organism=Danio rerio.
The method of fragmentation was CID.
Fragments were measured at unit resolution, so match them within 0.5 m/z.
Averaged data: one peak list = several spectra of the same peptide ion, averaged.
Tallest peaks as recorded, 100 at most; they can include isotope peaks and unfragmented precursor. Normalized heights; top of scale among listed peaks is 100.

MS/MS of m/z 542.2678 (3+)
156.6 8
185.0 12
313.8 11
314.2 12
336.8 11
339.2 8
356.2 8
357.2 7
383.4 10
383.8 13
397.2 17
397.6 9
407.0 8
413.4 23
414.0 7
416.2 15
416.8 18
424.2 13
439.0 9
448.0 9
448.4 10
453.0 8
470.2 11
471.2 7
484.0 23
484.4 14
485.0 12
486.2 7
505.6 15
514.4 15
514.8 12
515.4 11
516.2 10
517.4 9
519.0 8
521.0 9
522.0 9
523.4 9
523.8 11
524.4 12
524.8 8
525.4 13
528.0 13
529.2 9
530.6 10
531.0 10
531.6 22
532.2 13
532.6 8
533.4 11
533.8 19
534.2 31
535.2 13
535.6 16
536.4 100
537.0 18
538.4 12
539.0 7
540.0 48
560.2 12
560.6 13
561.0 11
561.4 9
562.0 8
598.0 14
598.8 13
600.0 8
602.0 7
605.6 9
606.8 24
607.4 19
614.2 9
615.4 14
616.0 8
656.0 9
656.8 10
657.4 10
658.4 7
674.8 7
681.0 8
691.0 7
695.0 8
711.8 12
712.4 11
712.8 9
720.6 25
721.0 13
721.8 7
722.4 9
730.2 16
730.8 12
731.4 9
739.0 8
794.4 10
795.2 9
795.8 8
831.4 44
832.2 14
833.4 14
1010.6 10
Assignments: 185.0 b2; 314.2 b3; 397.2 y3; 413.4 b4; 416.2 y7 2+; 448.4 b9 2+; 484.4 y4; 514.4 y9 2+; 534.2 y10-H2O 2+ or y10-NH3 2+; 536.4 precursor-H2O 3+; 606.8 y11 2+; 615.4 y5; 721.0 y13 2+; 730.2 y6; 794.4 b8; 831.4 y7; 1010.6 b10
Call: ALEVQGPVTDMSYSK [near certain, 99%]
Modified residues: none; Molecular formula: C70H113N17O25S; Calculated monoisotopic mass: 1623.7814 Da; Matched intensity: 29%; Backbone bonds with an ion: 9 of 14